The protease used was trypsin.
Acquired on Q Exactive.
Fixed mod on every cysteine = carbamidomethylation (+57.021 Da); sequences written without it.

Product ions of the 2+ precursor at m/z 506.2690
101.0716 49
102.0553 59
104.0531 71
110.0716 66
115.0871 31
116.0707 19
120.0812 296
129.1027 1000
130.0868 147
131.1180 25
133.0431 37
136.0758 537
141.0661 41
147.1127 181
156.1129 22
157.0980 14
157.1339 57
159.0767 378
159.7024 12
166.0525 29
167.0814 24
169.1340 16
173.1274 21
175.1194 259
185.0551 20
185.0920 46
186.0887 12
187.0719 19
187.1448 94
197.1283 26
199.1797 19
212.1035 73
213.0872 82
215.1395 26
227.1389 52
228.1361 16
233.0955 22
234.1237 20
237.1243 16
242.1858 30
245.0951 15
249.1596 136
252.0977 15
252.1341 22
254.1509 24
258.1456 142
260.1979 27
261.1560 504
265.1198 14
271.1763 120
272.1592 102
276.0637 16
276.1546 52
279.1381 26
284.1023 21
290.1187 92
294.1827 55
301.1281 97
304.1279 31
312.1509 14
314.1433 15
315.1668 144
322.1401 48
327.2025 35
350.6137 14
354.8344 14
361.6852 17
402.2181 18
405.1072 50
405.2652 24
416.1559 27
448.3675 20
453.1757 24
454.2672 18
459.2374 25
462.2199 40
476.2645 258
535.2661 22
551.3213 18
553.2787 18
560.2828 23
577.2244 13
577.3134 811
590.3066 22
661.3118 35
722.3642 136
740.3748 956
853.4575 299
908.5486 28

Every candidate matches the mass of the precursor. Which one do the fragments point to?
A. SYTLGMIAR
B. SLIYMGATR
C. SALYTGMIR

SALYTGMIR (C). b and y ions matched in the spectrum: 1 for A, 2 for B and 7 for C.

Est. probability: 99%
Peaks accounted for:
  175.12 y1
  476.26 y4
  577.31 y5
  740.37 y6
  853.46 y7
  159.08 b2
  272.16 b3
  271.18 y2-NH3
  402.22 y3-NH3
  459.24 y4-NH3
  560.28 y5-NH3
  722.36 y6-H2O
  361.69 y6-H2O 2+
  141.07 b2-H2O
  254.15 b3-H2O
  237.12 int YT-CO
  265.12 int YT
  290.12 int TGM
  304.13 int YTG-H2O
  322.14 int YTG
  104.05 imm. M
  136.08 imm. Y